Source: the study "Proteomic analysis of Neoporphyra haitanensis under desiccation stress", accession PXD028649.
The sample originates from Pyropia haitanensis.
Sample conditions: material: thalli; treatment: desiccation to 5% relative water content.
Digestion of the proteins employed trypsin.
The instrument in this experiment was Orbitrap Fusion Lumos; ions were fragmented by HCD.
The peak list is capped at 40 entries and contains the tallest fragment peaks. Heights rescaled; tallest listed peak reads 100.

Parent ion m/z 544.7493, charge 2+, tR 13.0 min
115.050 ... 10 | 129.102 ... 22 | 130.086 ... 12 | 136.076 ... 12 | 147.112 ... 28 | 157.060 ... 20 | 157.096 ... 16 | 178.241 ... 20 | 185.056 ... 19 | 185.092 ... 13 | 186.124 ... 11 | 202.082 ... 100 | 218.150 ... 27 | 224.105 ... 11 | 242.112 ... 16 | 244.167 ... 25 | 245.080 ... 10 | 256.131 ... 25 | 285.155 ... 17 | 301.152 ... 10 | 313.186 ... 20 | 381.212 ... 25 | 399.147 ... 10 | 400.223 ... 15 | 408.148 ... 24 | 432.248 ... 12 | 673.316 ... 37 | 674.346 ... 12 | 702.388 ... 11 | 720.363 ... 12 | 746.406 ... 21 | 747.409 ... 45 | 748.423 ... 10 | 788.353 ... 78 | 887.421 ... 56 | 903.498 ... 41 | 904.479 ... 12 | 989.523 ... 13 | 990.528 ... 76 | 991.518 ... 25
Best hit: SNVDEYYAK - almost certain
PTMs: none | Precursor error: +1.7 ppm | Share of listed intensity explained: 44% | Order not shown by the fragments: S1-N2, E5-Y6
Peak identities:
  147.11 y1
  218.15 y2
  381.21 y3
  673.32 y5
  788.35 y6
  887.42 y7
  202.08 b2
  301.15 b3
  129.10 y1-18
  130.09 y1-17
  185.06 b2-17
  399.15 b4-17
  136.08 imm Y